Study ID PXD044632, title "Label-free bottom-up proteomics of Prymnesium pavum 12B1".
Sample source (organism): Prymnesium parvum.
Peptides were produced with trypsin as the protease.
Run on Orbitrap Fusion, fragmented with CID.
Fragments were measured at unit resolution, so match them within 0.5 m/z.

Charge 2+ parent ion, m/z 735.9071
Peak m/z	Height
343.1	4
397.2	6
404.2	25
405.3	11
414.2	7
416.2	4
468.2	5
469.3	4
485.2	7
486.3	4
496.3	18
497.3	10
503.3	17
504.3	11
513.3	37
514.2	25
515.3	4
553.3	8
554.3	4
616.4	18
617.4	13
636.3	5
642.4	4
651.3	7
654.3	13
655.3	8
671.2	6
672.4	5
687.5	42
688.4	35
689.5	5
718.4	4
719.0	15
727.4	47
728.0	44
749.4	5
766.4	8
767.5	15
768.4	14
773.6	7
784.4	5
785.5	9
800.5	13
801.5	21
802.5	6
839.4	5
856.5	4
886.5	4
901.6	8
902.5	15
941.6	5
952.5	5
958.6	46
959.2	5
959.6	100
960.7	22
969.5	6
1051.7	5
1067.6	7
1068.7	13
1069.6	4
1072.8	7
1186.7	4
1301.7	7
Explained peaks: [(404.2, "y4"), (503.3, "y5 +V"), (616.4, "y6 +L"), (687.5, "y7 +A"), (800.5, "y8 +I"), (901.6, "y9 +T"), (958.6, "y10 +G"), (513.3, "b5"), (671.2, "b7 +GT"), (784.4, "b8 +I"), (1067.6, "b11 +ALV"), (941.6, "y10-17"), (496.3, "b5-17"), (553.3, "b6-17"), (654.3, "b7-17"), (766.4, "b8-18"), (767.5, "b8-17"), (554.3, "b6-17 isotope")]
Ranked matches: {"AVDNLGTIALVDAAK": "99%"}
Mods: none
Share of listed intensity explained: 35%
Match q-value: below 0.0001
Protein: NAD(P)-binding domain-containing protein (AB1Y20_020616, A0AB34JXU5)
Position in protein: 173-187
Residues whose order the peaks leave open: A1-L5, D12-K15